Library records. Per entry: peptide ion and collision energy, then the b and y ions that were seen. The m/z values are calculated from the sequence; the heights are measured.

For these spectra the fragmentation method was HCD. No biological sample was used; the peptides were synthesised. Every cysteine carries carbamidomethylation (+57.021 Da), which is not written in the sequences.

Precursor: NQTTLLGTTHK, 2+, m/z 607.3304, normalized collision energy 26
147.113 = 60 = y1+, 243.109 = 659 = b2+, 284.172 = 50 = y2+, 344.156 = 130 = b3+, 385.219 = 60 = y3+, 445.204 = 40 = b4+,
486.267 = 100 = y4+, 534.278 = 30 = b10++, 543.289 = 470 = y5+, 550.309 = 120 = y10++, 558.288 = 60 = b5+, 656.373 = 330 = y6+,
671.372 = 70 = b6+, 769.457 = 240 = y7+, 829.441 = 20 = b8+, 870.504 = 440 = y8+, 971.552 = 999 = y9+, 1067.548 = 50 = b10+

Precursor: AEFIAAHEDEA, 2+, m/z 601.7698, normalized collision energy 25
201.087 = 999 = b2+, 219.098 = 50 = y2+, 348.155 = 679 = b3+, 428.196 = 20 = y8++, 461.239 = 100 = b4+, 463.167 = 20 = y4+,
492.725 = 70 = b9++, 501.730 = 190 = y9++, 532.277 = 50 = b5+, 557.246 = 70 = b10++, 566.251 = 20 = y10++, 600.226 = 150 = y5+,
603.314 = 60 = b6+, 671.263 = 230 = y6+, 740.373 = 20 = b7+, 742.300 = 799 = y7+, 855.384 = 420 = y8+, 869.415 = 20 = b8+,
984.442 = 200 = b9+, 1002.453 = 559 = y9+, 1113.485 = 90 = b10+, 1131.495 = 20 = y10+

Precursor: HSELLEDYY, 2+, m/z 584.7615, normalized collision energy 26
182.081 = 549 = y1+, 225.098 = 30 = b2+, 290.658 = 20 = b5++, 345.145 = 170 = y2+, 354.141 = 30 = b3+, 355.179 = 40 = b6++,
412.693 = 20 = b7++, 460.171 = 10 = y3+, 467.225 = 140 = b4+, 580.309 = 290 = b5+, 709.352 = 190 = b6+, 824.378 = 999 = b7+,
987.442 = 500 = b8+

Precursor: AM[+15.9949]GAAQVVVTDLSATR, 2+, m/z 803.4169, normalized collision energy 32
175.119 = 70 = y1+, 219.080 = 260 = b2+, 276.101 = 460 = b3+, 276.167 = 30 = y2+, 347.138 = 350 = b4+, 347.204 = 50 = y3+,
418.175 = 170 = b5+, 434.236 = 110 = y4+, 546.234 = 140 = b6+, 547.320 = 350 = y5+, 645.302 = 160 = b7+, 662.347 = 140 = y6+,
744.371 = 60 = b8+, 763.394 = 400 = y7+, 843.439 = 20 = b9+, 862.463 = 589 = y8+, 961.531 = 999 = y9+, 1060.600 = 539 = y10+,
1188.658 = 360 = y11+, 1259.695 = 360 = y12+, 1330.733 = 50 = y13+, 1387.754 = 230 = y14+

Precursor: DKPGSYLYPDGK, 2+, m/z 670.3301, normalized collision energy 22
147.113 = 50 = y1+, 204.134 = 240 = y2+, 244.129 = 340 = b2+, 319.161 = 20 = y3+, 398.203 = 30 = b4+, 416.214 = 220 = y4+,
548.769 = 649 = y10++, 579.277 = 80 = y5+, 612.817 = 240 = y11++, 648.299 = 20 = b6+, 692.361 = 40 = y6+, 761.383 = 40 = b7+,
855.425 = 40 = y7+, 924.446 = 130 = b8+, 942.457 = 30 = y8+, 999.478 = 70 = y9+, 1096.531 = 999 = y10+, 1136.526 = 200 = b10+,
1193.547 = 20 = b11+

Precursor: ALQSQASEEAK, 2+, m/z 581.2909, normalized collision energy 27
147.113 = 82 = y1+, 185.128 = 577 = b2+, 218.150 = 155 = y2+, 313.187 = 360 = b3+, 347.193 = 93 = y3+, 381.685 = 21 = y7++,
400.219 = 103 = b4+, 476.235 = 113 = y4+, 489.230 = 577 = y9++, 528.278 = 62 = b5+, 545.772 = 124 = y10++, 563.267 = 391 = y5+,
599.315 = 51 = b6+, 634.304 = 505 = y6+, 762.363 = 196 = y7+, 849.395 = 999 = y8+, 944.432 = 10 = b9+, 977.453 = 402 = y9+

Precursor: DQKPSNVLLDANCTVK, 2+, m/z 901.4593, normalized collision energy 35
147.113 = 180 = y1+, 244.093 = 569 = b2+, 246.181 = 140 = y2+, 347.229 = 110 = y3+, 372.188 = 60 = b3+, 469.241 = 30 = b4+,
507.260 = 280 = y4+, 556.273 = 20 = b5+, 621.302 = 290 = y5+, 670.315 = 20 = b6+, 692.340 = 639 = y6+, 715.869 = 50 = y13++,
769.384 = 70 = b7+, 779.917 = 180 = y14++, 807.367 = 470 = y7+, 843.946 = 30 = y15++, 882.468 = 60 = b8+, 920.451 = 480 = y8+,
995.552 = 50 = b9+, 1033.535 = 559 = y9+, 1110.579 = 20 = b10+, 1132.603 = 160 = y10+, 1246.646 = 110 = y11+, 1295.659 = 20 = b12+,
1333.678 = 130 = y12+, 1430.731 = 999 = y13+

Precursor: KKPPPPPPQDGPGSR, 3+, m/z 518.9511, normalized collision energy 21
257.197 = 166 = b2+, 274.681 = 166 = b5++, 323.208 = 833 = b6++, 371.734 = 666 = b7++, 455.723 = 166 = y9++, 484.290 = 166 = b9++,
649.828 = 999 = y13++, 713.875 = 166 = y14++, 813.385 = 666 = y8+, 910.438 = 333 = y9+

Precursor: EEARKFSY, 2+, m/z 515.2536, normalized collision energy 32
182.081 = 999 = y1+, 259.092 = 140 = b2+, 269.113 = 919 = y2+, 381.201 = 250 = b6++, 386.211 = 410 = y6++, 424.717 = 789 = b7++,
450.732 = 250 = y7++, 486.231 = 130 = b4+, 544.277 = 80 = y4+, 614.326 = 410 = b5+, 700.378 = 130 = y5+, 761.394 = 390 = b6+,
771.415 = 679 = y6+, 848.426 = 340 = b7+, 900.457 = 190 = y7+

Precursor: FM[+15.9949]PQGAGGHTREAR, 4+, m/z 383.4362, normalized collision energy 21
246.156 = 40 = y2+, 295.111 = 190 = b2+, 295.155 = 50 = y8+++, 318.834 = 50 = y9+++, 337.841 = 30 = y10+++, 385.207 = 20 = y6++,
412.878 = 999 = y12+++, 413.718 = 40 = y7++, 442.228 = 579 = y8++, 461.890 = 40 = y13+++, 477.747 = 100 = y9++, 506.258 = 400 = y10++,
520.222 = 10 = b4+, 570.287 = 110 = y11++, 577.244 = 150 = b5+

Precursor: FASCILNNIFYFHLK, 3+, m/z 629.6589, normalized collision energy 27
147.113 = 50 = y1+, 219.113 = 370 = b2+, 260.197 = 60 = y2+, 306.145 = 60 = b3+, 397.256 = 130 = y3+, 427.732 = 120 = y6++,
466.175 = 30 = b4+, 484.274 = 40 = y7++, 541.295 = 20 = y8++, 544.324 = 170 = y4+, 579.260 = 100 = b5+, 598.317 = 40 = y9++,
654.859 = 50 = y10++, 692.344 = 70 = b6+, 707.388 = 370 = y5+, 711.401 = 90 = y11++, 791.416 = 70 = y12++, 806.387 = 70 = b7+,
834.932 = 370 = y13++, 854.456 = 999 = y6+, 870.451 = 90 = y14++, 870.932 = 100 = b14++, 920.429 = 180 = b8+, 967.540 = 130 = y7+,
1033.514 = 30 = b9+, 1081.583 = 110 = y8+, 1195.626 = 140 = y9+, 1308.710 = 90 = y10+, 1343.645 = 20 = b11+, 1421.794 = 40 = y11+

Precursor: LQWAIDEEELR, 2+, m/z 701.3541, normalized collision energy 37
175.119 = 360 = y1+, 242.150 = 999 = b2+, 288.203 = 450 = y2+, 417.246 = 160 = y3+, 428.229 = 140 = b3+, 499.266 = 90 = b4+,
546.288 = 210 = y4+, 675.331 = 589 = y5+, 790.358 = 470 = y6+, 903.442 = 420 = y7+, 974.479 = 559 = y8+, 1160.558 = 739 = y9+